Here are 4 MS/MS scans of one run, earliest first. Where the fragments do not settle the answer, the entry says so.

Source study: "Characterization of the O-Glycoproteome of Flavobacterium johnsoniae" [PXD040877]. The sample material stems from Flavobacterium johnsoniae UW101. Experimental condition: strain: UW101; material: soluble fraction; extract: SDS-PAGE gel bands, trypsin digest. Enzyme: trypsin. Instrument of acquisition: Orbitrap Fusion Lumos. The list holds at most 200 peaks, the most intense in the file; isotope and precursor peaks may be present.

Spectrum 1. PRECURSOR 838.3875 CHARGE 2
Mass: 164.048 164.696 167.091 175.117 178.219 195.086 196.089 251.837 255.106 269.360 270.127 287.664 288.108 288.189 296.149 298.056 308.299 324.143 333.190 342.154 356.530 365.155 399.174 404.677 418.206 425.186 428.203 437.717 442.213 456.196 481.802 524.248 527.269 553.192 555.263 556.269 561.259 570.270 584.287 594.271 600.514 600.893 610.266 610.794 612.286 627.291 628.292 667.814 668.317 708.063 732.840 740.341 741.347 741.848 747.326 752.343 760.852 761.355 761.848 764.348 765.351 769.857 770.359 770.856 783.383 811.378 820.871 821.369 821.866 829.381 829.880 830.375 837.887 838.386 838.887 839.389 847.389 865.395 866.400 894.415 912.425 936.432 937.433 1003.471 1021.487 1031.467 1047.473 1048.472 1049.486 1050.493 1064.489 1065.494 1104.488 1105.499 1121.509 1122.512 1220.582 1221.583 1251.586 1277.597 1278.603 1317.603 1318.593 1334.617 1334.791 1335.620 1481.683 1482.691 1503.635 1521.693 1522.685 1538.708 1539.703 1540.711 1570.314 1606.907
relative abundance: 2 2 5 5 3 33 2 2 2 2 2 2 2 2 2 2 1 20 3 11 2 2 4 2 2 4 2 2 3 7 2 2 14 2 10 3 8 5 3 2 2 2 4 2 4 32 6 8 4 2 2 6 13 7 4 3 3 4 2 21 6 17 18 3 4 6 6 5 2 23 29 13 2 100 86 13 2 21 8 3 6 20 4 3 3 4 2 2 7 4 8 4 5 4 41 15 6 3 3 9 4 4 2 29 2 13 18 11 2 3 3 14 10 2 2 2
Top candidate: HGFGGVGQATHGQH(+15.99)NR (confidence 0.75)
Measured neutral mass: 1674.760 Da
Ion assignments: {"167.091": "a2", "175.117": "y1", "195.086": "b2", "196.089": "b2 13C", "324.143": "b3-H2O", "342.154": "b3", "399.174": "b4", "425.186": "y3-NH3", "428.203": "a5", "442.213": "y3", "456.196": "b5", "527.269": "a6", "555.263": "b6", "556.269": "b6 13C", "561.259": "y10^2", "570.270": "y4", "584.287": "a7", "594.271": "b7-H2O", "610.266": "y5-NH3", "610.794": "y11^2", "612.286": "b7", "627.291": "y5", "628.292": "y5 13C", "667.814": "y13^2", "668.317": "y13^2 13C", "732.840": "y14-NH3^2", "740.341": "b8", "741.347": "y14^2", "741.848": "y14^2 13C", "747.326": "y6-NH3", "760.852": "y15-H2O^2", "761.355": "y15-H2O^2 13C", "764.348": "y6", "765.351": "y6 13C", "769.857": "y15^2", "770.359": "y15^2 13C", "770.856": "y15^2 13C2", "783.383": "a9", "811.378": "b9", "829.381": "parent-H2O^2", "829.880": "parent-NH3^2", "830.375": "parent-NH3^2 13C", "838.386": "parent^2", "838.887": "parent^2 13C", "839.389": "parent^2 13C2", "847.389": "y7-H2O", "865.395": "y7", "866.400": "y7 13C", "894.415": "b10-H2O", "912.425": "b10", "936.432": "y8", "937.433": "y8 13C", "1021.487": "a11", "1031.467": "b11-H2O", "1049.486": "b11", "1050.493": "b11 13C", "1064.489": "y9", "1065.494": "y9 13C", "1104.488": "y10-NH3", "1105.499": "y10-NH3 13C", "1121.509": "y10", "1122.512": "y10 13C", "1220.582": "y11", "1221.583": "y11 13C", "1277.597": "y12", "1278.603": "y12 13C", "1317.603": "y13-NH3", "1334.617": "y13", "1335.620": "y13 13C", "1481.683": "y14", "1482.691": "y14 13C", "1521.693": "y15-NH3", "1522.685": "y15-NH3 13C", "1538.708": "y15", "1539.703": "y15 13C", "1540.711": "y15 13C2"}

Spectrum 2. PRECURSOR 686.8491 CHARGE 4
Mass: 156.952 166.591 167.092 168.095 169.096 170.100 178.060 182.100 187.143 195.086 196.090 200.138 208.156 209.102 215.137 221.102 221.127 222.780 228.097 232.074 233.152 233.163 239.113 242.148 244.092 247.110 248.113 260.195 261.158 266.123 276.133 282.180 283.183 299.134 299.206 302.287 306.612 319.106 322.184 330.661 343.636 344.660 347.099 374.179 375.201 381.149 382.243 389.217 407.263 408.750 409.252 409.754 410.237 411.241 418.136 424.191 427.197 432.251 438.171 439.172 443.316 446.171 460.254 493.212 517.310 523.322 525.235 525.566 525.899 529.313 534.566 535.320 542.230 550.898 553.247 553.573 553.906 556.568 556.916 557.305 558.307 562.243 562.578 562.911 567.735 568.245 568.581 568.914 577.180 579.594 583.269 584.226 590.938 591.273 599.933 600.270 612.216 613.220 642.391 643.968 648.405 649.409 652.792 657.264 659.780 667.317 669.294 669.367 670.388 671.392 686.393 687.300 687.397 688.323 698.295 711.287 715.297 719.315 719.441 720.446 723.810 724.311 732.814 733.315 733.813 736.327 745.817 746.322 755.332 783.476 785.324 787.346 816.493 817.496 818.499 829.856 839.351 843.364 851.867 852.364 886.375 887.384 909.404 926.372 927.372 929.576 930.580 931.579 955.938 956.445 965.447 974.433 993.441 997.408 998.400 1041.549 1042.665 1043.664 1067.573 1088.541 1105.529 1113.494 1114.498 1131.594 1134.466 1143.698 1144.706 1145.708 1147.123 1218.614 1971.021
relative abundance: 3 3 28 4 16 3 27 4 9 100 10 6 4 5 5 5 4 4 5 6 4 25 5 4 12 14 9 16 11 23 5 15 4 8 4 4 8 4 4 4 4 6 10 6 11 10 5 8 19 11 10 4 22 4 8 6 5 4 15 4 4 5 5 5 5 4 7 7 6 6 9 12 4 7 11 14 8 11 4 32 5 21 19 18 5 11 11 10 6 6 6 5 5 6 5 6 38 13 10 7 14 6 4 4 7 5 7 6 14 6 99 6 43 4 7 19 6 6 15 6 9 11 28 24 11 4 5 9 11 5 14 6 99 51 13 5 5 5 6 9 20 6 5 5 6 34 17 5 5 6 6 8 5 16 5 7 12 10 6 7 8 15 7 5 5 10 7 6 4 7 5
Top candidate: unassigned
Measured neutral mass: 2743.367 Da

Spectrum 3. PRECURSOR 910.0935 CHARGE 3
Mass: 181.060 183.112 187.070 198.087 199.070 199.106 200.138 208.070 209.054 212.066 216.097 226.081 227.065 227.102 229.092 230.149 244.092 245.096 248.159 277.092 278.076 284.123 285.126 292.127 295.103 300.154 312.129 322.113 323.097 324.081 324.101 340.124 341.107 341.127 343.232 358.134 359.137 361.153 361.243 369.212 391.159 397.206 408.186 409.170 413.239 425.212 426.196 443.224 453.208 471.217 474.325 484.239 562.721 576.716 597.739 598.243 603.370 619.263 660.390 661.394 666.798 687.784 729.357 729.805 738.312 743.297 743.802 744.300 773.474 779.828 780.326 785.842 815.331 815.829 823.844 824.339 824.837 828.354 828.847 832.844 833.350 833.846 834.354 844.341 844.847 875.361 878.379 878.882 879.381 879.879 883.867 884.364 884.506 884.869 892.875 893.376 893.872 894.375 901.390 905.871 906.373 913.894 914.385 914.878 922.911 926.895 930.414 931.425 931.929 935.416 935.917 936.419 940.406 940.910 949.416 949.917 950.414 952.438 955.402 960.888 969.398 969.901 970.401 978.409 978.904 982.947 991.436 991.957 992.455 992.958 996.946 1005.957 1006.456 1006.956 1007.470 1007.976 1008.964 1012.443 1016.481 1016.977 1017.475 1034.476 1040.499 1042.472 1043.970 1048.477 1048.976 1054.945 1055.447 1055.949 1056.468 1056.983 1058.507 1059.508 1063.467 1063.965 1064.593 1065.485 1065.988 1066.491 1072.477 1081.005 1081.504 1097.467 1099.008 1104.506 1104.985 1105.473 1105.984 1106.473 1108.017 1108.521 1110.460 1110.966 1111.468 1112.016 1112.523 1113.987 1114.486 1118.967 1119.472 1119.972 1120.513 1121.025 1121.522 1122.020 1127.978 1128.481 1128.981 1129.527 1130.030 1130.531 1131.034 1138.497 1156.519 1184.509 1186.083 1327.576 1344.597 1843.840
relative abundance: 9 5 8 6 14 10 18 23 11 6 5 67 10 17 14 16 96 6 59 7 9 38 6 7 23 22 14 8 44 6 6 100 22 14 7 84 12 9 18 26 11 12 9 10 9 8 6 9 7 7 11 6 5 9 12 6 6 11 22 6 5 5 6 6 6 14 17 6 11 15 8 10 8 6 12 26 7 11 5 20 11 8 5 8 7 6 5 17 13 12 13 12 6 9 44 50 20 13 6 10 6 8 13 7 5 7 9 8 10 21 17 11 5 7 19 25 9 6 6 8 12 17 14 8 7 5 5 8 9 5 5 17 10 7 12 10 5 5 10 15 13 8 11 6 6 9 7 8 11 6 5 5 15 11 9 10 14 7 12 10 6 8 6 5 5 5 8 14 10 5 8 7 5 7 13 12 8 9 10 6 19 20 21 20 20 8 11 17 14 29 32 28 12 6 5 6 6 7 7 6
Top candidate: ENNLPEGISC(+57.02)LINGDYQIGELLTK + a calcium ion in place of two protons (+37.947 Da) (site open) (confidence 0.40)
Measured neutral mass: 2727.259 Da
Ion assignments: {"216.097": "a2", "226.081": "b2-H2O", "227.065": "b2-NH3", "230.149": "y2-H2O", "244.092": "b2", "245.096": "b2 13C", "248.159": "y2", "284.123": "PEG internal", "285.126": "PEG internal 13C", "300.154": "EGI internal", "340.124": "b3-H2O", "341.107": "b3-NH3", "341.127": "b3-H2O 13C", "343.232": "y3-H2O", "358.134": "b3", "359.137": "b3 13C", "361.153": "ISC(+57.02) internal", "361.243": "y3", "397.206": "LPEG internal", "413.239": "IGEL internal", "443.224": "a4", "453.208": "b4-H2O", "471.217": "b4", "474.325": "y4", "484.239": "PEGIS internal", "603.370": "y5", "660.390": "y6", "661.394": "y6 13C", "773.474": "y7", "884.506": "y8-NH3", "922.911": "y16-NH3^2", "1007.470": "y18-H2O^2", "1007.976": "y18-H2O^2 13C", "1016.481": "y18^2", "1016.977": "y18^2 13C", "1017.475": "y18^2 13C2", "1064.593": "y9", "1081.005": "y19^2", "1081.504": "y19^2 13C", "1129.527": "y20^2", "1130.030": "y20^2 13C", "1130.531": "y20^2 13C2", "1131.034": "y20^2 13C3", "1186.083": "y21^2", "1843.840": "y16-H2O"}

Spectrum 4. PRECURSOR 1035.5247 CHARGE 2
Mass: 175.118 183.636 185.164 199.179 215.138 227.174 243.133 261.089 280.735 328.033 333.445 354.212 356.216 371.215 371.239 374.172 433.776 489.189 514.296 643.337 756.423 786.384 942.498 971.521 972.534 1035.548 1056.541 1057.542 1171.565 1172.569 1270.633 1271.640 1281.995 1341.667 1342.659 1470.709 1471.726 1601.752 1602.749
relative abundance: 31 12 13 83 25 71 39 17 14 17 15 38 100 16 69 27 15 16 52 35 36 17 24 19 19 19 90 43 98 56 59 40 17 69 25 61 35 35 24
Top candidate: IIELMEAVDNWIEE(+14.02)PVR (confidence 0.85)
Matched intensity: 84%; Measured neutral mass: 2069.035 Da
Ion assignments: {"175.118": "y1", "199.179": "a2", "215.138": "IE-CO internal", "227.174": "b2", "243.133": "IE internal", "261.089": "ME internal", "354.212": "y3-NH3", "356.216": "b3", "371.239": "y3", "374.172": "ELM internal", "514.296": "y4", "643.337": "y5", "756.423": "y6", "942.498": "y7", "1056.541": "y8", "1057.542": "y8 13C", "1171.565": "y9", "1172.569": "y9 13C", "1270.633": "y10", "1271.640": "y10 13C", "1341.667": "y11", "1342.659": "y11 13C", "1470.709": "y12", "1601.752": "y13", "1602.749": "y13 13C"}